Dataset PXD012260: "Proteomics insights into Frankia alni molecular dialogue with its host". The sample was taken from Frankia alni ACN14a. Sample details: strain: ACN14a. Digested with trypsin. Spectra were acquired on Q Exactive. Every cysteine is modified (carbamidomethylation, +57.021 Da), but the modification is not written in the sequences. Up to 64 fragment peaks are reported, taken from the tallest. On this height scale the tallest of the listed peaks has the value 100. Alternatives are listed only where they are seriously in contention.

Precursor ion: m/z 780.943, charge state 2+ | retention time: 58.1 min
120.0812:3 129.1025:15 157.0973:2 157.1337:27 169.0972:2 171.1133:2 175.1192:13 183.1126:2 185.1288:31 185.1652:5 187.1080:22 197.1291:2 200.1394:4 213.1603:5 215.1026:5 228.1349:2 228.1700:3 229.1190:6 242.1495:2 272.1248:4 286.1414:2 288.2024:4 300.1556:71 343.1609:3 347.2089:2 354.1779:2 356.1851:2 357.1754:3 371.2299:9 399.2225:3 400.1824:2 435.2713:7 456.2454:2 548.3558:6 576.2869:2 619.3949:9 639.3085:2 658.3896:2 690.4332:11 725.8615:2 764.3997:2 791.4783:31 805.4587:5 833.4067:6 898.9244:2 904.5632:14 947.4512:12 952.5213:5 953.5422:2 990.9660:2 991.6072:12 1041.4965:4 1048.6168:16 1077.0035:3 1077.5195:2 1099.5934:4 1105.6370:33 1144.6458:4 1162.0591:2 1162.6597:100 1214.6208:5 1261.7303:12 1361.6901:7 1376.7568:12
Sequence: ALDVGGGSITAALFLR - 99%
Mods: none
Formula: C70H117N19O21
Intensity explained: 79%
Cleavages seen: 13 of 15
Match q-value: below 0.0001
From protein: Probable cytosol aminopeptidase (pepA, Q0RCV5)
Location: 544-559
Protein's organism: Frankia alni
Measured neutral mass: 1559.871 Da
Stretches of unproven order: A1-L2, G7-S8
Marked peaks: 120.0812 = F immonium, 129.1025 = internal VG-CO, 157.0973 = internal VG, 157.1337 = a2+, 175.1192 = y1+, 185.1288 = b2+, 187.1080 = internal DV-CO, 215.1026 = internal DV, 229.1190 = internal LD, 272.1248 = internal DVG, 288.2024 = y2+, 300.1556 = b3+, 371.2299 = a4+, 399.2225 = b4+, 435.2713 = y3+, 456.2454 = b5+, 548.3558 = y4+, 619.3949 = y5+, 639.3085 = b8-H2O+, 690.4332 = y6+, 791.4783 = y7+, 904.5632 = y8+, 1048.6168 = y10+, 1105.6370 = y11+, 1144.6458 = y12-H2O+, 1162.6597 = y12+, 1261.7303 = y13+, 1376.7568 = y14+